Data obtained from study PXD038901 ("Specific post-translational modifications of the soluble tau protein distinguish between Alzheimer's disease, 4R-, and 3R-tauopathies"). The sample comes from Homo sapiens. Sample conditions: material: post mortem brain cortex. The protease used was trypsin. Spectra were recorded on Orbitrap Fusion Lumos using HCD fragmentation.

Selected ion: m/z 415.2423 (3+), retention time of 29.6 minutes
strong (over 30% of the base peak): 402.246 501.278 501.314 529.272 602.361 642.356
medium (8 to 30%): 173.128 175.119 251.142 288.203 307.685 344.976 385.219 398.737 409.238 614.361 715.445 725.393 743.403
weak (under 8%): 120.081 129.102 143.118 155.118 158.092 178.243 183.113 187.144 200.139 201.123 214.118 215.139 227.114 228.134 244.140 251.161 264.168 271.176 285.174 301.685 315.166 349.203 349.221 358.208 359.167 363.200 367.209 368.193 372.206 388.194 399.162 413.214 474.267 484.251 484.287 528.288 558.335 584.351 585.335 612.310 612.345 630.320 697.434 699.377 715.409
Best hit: SRDGLLTVNLR (firm, 99%)
Theoretical neutral mass: 1242.7044 Da; Explained intensity: 80%; From protein: Pleckstrin homology domain-containing family B member 1 (PLEKHB1, Q9UF11); Observed mass: 1242.705 Da
Matched peaks: 175.12: y1, 288.20: y2, 402.25: y3, 501.31: y4, 251.16: y4++, 602.36: y5, 301.69: y5++, 715.45: y6, 244.14: b2, 359.17: b3, 529.27: b5, 642.36: b6, 743.40: b7, 372.21: b7++, 158.09: y1-NH3, 271.18: y2-NH3, 385.22: y3-NH3, 484.29: y4-NH3, 584.35: y5-H2O, 585.34: y5-NH3, 697.43: y6-H2O, 349.22: y6-H2O++, 227.11: b2-NH3, 399.16: b4-NH3, 725.39: b7-H2O, 363.20: b7-H2O++, 501.28: a5, 614.36: a6, 715.41: a7, 409.24: prec-H2O+++, 173.13: int(TV-CO), 183.11: int(TV-H2O), 187.14: int(LT-CO), 200.14: int(NL-CO), 201.12: int(TV), 214.12: int(VN), 215.14: int(LT), 228.13: int(NL), 315.17: int(TVN)